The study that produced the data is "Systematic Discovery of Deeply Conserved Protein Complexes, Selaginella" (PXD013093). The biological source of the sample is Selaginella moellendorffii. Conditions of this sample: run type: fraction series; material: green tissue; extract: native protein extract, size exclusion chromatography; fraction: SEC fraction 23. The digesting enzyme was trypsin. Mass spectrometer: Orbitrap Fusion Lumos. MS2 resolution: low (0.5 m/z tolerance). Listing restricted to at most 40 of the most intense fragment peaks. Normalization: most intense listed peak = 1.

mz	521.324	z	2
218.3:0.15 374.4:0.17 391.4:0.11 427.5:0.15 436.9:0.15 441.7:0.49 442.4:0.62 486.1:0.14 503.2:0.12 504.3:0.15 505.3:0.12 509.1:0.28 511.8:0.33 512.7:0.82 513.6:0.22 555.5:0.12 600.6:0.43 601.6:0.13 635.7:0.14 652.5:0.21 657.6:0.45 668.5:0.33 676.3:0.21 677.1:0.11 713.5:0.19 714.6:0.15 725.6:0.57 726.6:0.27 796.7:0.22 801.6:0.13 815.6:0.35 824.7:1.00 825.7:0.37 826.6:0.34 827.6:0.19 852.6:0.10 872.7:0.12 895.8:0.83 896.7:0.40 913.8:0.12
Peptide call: RLGDIIGVAK, very strong
Mods: none | Molecular formula: C46H84N14O13 | Theoretical neutral mass: 1040.6342 Da | Intensity explained: 56% | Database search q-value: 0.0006 | Protein's organism: Selaginella moellendorffii | Precursor neutral mass: 1040.633 Da | Residues whose order the peaks leave open: R1-D4
Labelled peaks: 824.7 is b8; 895.8 is b9; 512.7 is precursor-18^2+; 442.4 is b4; 725.6 is b7; 600.6 is y6; 896.7 is b9 M+1; 825.7 is b8 M+1; 668.5 is b6; 726.6 is b7 M+1; 796.7 is a8; 374.4 is y4; 218.3 is y2; 601.6 is y6 M+1; 555.5 is b5